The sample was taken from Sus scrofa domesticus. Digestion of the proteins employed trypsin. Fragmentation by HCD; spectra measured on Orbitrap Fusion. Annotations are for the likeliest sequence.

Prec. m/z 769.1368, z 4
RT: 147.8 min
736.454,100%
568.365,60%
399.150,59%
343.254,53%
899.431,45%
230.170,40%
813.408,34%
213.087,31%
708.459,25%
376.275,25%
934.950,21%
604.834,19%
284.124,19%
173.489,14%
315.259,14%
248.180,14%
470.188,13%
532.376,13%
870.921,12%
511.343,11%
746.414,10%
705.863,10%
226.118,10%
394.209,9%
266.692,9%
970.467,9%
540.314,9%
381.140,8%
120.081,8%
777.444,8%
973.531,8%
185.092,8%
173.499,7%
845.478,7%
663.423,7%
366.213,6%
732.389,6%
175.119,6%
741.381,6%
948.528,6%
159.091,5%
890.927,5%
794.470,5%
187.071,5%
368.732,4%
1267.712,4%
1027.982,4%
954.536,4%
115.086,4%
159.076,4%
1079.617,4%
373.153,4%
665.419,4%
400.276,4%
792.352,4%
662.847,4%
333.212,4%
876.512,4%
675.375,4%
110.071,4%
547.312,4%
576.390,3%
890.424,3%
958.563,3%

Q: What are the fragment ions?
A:
ion	m/z
immonium F	120.081
internal-AS	159.076
immonium W	159.091
internal-PD-CO	185.092
internal-DA	187.071
internal-PD	213.087
internal-PAG	226.118
whole tag	230.170
y2^2+	266.692
internal-APD	284.124
a1	315.259
b1	343.254
y1	376.275
internal-PAGPA	394.209
internal-PDAD	399.150
internal-PDADA	470.188
b3	511.343
y2	532.376
y6^2+	540.314
b4	568.365
y7^2+	604.834
b5	665.419
y9^2+	705.863
a6	708.459
b6	736.454
y10^2+	741.381
y4-NH3	777.444
y4	794.470
y12^2+	813.408
y13^2+	870.921
y5-NH3	876.512
y14-H2O^2+	890.424
y14-NH3^2+	890.927
y14^2+	899.431
y15^2+	934.950
b8	948.528
y16^2+	970.467
y17^2+	1027.982
y6	1079.617

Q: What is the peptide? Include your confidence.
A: (+229.16)-IPAGPAPDADAAGDSGASDEWVFDRK(+229.16) (very strong)

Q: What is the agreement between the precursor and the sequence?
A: A theoretical m/z of 769.1371 puts the error at -0.4 ppm.